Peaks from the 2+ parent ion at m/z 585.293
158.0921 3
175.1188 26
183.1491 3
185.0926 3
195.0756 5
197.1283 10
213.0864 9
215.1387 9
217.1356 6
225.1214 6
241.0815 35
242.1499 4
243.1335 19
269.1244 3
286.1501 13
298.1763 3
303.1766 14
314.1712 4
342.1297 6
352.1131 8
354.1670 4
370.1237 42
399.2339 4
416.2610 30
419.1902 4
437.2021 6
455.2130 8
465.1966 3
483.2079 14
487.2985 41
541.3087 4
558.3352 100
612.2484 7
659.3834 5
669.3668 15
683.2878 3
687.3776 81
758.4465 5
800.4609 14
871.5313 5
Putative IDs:
  (pyro)-QEELEAALQR (0.99)
Formula: C49H80N14O19
Calculated mass: 1168.5724 Da
Explained intensity: 89%
Backbone bonds with an ion: 8 of 9
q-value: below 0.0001
Protein match: Keratin, type II cytoskeletal 7 (KRT7, P08729)
Position in protein: 354-363
Taxon: Homo sapiens
Precursor neutral mass: 1168.571 Da
Order not fixed by the main ion series: Q1-E2
Ions assigned:
158.0921 3 y1-NH3
175.1188 26 y1
183.1491 3 ?
185.0926 3 ?
195.0756 5 ?
197.1283 10 ?
213.0864 9 a2
215.1387 9 int EL-CO
217.1356 6 ?
225.1214 6 int EL-H2O
241.0815 35 b2
242.1499 4 int LQ
243.1335 19 int EL
269.1244 3 ?
286.1501 13 y2-NH3
298.1763 3 ?
303.1766 14 y2
314.1712 4 int LEA
342.1297 6 a3
352.1131 8 b3-H2O
354.1670 4 ?
370.1237 42 b3
399.2339 4 y3-NH3
416.2610 30 y3
419.1902 4 ?
437.2021 6 ?
455.2130 8 a4
465.1966 3 b4-H2O
483.2079 14 b4
487.2985 41 y4
541.3087 4 y5-NH3
558.3352 100 y5
612.2484 7 b5
659.3834 5 ?
669.3668 15 y6-H2O
683.2878 3 b6
687.3776 81 y6
758.4465 5 ?
800.4609 14 y7
871.5313 5 ?

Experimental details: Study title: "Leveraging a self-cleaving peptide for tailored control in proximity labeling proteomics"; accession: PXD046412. organism=Homo sapiens. Conditions of this sample: material: cells; extract: streptavidin pull-down of biotinylated proteins. Enzyme: trypsin. The instrument was Q Exactive HF. Processing: isotope clusters collapsed and converted to charge 1; other peaks left as measured.